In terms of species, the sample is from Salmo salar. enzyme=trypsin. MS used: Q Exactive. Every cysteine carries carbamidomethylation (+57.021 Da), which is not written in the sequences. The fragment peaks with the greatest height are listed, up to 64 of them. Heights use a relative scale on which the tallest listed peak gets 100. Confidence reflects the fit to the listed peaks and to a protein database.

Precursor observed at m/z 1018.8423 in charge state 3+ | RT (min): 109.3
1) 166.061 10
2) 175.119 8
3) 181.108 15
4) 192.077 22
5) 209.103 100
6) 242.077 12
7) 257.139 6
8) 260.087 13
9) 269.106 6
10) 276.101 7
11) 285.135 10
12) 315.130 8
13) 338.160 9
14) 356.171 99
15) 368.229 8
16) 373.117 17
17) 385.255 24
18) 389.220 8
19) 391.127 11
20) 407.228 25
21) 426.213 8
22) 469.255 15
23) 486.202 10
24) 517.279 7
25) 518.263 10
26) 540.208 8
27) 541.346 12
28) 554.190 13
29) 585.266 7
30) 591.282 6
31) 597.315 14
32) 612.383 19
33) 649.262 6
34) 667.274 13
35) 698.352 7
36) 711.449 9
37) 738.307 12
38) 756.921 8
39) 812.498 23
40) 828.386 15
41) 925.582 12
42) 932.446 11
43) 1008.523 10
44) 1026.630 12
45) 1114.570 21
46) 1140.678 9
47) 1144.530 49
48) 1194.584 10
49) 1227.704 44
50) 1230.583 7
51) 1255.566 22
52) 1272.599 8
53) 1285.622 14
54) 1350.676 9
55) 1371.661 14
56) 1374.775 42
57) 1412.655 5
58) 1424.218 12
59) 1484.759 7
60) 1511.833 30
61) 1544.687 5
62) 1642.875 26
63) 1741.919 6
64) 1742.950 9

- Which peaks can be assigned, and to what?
  175.119 (y(1) +R), 385.255 (y(3) +PI), 541.346 (y(5) +GV), 612.383 (y(6) +A), 711.449 (y(7) +V), 812.498 (y(8) +T), 925.582 (y(9) +I), 1026.630 (y(10) +T), 1140.678 (y(11) +N), 1227.704 (y(12) +S), 1374.775 (y(13) +F), 1511.833 (y(14) +H), 1642.875 (y(15) +M), 209.103 (b(2) +AH), 356.171 (b(3) +F), 469.255 (b(4) +L), 597.315 (b(5) +Q), 828.386 (b(7) +AC), 1412.655 (b(12)), 368.229 (y(3)-NH3), 338.160 (b(3)-H2O), 181.108 (a(2)), 257.139 (HF-CO internal), 269.106 (MH internal), 285.135 (HF internal), 373.117 (CPD internal), 389.220 (FLQ internal), 486.202 (PDCL internal), 585.266 (PDCLV internal)

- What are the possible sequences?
  AHFLQACPDCLVMHFSNTITVAGVPIR
How sure: confident, 99%
Likely co-fragmented peptide: DSGMYLVQPDSFYQPYK, charge 2, m/z 1019.47; its peaks: 260.087 (b(3)), 391.127 (b(4)), 407.228 (y(3)), 554.190 (b(5)), 667.274 (b(6)), 698.352 (y(5)), 932.446 (y(7)), 1144.530 (y(9)), 1371.661 (y(11))